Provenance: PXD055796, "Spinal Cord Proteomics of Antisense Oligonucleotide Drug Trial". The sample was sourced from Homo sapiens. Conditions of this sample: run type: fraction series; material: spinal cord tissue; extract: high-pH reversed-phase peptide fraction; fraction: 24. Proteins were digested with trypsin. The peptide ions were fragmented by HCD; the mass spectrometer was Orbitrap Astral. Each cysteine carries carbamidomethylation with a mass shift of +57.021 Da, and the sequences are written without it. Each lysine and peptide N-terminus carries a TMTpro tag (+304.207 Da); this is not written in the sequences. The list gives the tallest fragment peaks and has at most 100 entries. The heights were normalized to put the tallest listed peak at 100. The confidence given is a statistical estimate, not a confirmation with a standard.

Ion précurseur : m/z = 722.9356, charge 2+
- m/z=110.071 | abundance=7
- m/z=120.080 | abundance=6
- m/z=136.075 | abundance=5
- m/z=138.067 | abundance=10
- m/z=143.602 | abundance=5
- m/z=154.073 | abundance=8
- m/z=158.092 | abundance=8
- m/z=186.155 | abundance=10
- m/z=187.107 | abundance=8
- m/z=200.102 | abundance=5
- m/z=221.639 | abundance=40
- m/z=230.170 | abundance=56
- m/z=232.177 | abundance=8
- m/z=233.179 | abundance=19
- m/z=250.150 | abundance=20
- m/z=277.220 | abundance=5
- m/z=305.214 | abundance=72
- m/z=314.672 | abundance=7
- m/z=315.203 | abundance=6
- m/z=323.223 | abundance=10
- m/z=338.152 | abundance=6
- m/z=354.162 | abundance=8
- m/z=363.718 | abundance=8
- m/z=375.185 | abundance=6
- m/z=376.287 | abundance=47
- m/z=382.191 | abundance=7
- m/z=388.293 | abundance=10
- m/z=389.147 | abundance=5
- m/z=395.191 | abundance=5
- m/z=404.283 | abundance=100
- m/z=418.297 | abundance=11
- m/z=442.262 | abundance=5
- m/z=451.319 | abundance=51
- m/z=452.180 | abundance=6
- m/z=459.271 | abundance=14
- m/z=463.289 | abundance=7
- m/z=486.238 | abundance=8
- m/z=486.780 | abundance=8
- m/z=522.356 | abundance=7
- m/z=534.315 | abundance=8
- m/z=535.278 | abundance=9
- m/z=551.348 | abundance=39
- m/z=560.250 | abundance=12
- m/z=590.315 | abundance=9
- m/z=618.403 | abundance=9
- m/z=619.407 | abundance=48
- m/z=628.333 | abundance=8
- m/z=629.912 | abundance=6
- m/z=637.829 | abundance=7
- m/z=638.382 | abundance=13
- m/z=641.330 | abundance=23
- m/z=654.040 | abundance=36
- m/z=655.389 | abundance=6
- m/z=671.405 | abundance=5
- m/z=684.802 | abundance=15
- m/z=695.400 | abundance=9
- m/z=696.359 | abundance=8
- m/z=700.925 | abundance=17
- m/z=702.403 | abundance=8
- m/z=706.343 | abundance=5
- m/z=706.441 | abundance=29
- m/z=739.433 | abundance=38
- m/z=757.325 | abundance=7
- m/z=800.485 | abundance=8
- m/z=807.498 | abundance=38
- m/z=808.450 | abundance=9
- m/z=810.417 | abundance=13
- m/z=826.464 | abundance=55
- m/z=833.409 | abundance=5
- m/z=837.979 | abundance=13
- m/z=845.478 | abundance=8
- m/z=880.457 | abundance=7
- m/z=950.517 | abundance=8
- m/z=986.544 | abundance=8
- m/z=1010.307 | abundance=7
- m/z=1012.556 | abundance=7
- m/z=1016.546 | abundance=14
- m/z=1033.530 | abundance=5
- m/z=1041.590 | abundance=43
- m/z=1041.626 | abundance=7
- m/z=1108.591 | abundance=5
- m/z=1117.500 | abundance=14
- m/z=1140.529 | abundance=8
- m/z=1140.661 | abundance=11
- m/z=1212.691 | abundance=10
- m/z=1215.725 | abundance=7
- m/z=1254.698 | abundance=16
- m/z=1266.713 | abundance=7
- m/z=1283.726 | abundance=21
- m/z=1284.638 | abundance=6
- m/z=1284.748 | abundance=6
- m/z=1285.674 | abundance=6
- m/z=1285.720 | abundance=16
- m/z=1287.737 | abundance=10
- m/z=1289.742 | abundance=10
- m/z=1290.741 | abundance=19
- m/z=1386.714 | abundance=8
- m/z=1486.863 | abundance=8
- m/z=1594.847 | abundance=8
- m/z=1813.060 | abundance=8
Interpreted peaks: 451.319 = y1 +K | 522.356 = y2 +A | 619.407 = y3 +P | 706.441 = y4 +S | 1041.590 = y7 +FST | 404.283 = b1 +V | 551.348 = b2 +F | 638.382 = b3 +S | 739.433 = b4 +T | 826.464 = b5 +S | 808.450 = b5-18 | 376.287 = a1 | 120.080 = imm(F) | 305.214 = tag ion
ID: VFSTSPAK (0.99)
Precursor mass error: -1.1 ppm
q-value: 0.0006
From protein: Calcium and integrin-binding protein 1 (CIB1, Q99828)
Organism: Homo sapiens
Order not fixed by the main ion series: none